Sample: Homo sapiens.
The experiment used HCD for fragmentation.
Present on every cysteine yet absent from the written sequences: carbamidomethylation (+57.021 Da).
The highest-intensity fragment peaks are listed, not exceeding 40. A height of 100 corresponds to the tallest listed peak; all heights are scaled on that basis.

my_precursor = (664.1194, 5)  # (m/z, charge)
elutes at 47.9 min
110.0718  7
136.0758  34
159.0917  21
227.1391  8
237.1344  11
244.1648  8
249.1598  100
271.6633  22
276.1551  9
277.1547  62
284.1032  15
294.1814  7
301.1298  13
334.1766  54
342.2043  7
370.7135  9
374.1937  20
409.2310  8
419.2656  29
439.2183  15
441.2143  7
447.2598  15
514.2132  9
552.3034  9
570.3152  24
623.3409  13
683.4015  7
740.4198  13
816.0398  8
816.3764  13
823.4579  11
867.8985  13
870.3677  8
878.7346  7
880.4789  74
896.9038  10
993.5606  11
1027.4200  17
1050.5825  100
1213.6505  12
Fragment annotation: 244.1648 y2 +PK; 870.3677 y7; 896.9038 y14^2+; 816.0398 y21^3+; 878.7346 y23^3+ +GM; 237.1344 b2 +VH; 374.1937 b3 +H; 570.3152 b5 +PV; 683.4015 b6 +L; 342.2043 b6^2+; 740.4198 b7 +G; 370.7135 b7^2+; 227.1391 y2-17; 552.3034 b5-18; 110.0718 H immonium; 136.0758 Y immonium; 159.0917 W immonium; 816.3764 y21^3+ iso1
ID: VHHPVLGMTGSGIHTPLESFWYHDMENPK [90%]
Modifications: none; Intensity explained: 27%; Source protein: Biotinidase (BTD, P43251); Protein positions: 301-329; Taxon: Homo sapiens; Precursor neutral mass: 3315.561 Da; Order not fixed by the main ion series: V1-H2, P4-V5, T9-T15, P16-Y22, H23-N27, P28-K29